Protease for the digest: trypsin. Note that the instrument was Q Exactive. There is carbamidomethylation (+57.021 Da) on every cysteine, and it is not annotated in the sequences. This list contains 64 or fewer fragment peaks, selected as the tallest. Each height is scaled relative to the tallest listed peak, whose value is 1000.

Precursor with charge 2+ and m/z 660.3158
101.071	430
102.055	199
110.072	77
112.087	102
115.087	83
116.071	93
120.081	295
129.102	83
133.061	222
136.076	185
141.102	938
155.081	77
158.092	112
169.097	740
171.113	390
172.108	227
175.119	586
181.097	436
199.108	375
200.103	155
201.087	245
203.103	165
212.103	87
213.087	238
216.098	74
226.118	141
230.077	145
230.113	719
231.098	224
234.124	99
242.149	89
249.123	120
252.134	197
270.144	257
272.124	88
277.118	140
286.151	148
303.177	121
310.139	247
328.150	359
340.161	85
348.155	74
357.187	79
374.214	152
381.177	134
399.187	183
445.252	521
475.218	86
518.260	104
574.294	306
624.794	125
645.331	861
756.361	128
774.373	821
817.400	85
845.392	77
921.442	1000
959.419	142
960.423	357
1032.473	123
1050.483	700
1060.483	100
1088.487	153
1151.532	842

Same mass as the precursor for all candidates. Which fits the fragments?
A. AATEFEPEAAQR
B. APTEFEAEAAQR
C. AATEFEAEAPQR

(B)
b and y ions matched in the spectrum: 6 for A, 14 for B and 3 for C.

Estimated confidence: secure
Peak annotations: y8 at 921.44; a2 at 141.10; y6 at 645.33; y10 at 1151.53; y7 at 774.37; b2 at 169.10; y9 at 1050.48; y1 at 175.12; y4 at 445.25; PT-H2O internal at 181.10; immonium Q at 101.07; PT-CO internal at 171.11; PT internal at 199.11; PTE internal at 328.15; y5 at 574.29; immonium F at 120.08; b3 at 270.14; PTE-H2O internal at 310.14; EA internal at 201.09; TE-H2O internal at 213.09; AQ-CO internal at 172.11; TE internal at 231.10; immonium E at 102.06; b3-H2O at 252.13; b4 at 399.19; TE-CO internal at 203.10; AQ internal at 200.10; y3 at 374.21; y2-NH3 at 286.15; EF internal at 277.12; b4-H2O at 381.18; y7-H2O at 756.36; y11(2+) at 624.79; y9-H2O at 1032.47; y2 at 303.18; EF-CO internal at 249.12; y1-NH3 at 158.09; immonium R-NH3 at 112.09; a3 at 242.15; AEA internal at 272.12; PTEF internal at 475.22; y3-NH3 at 357.19; FEA internal at 348.16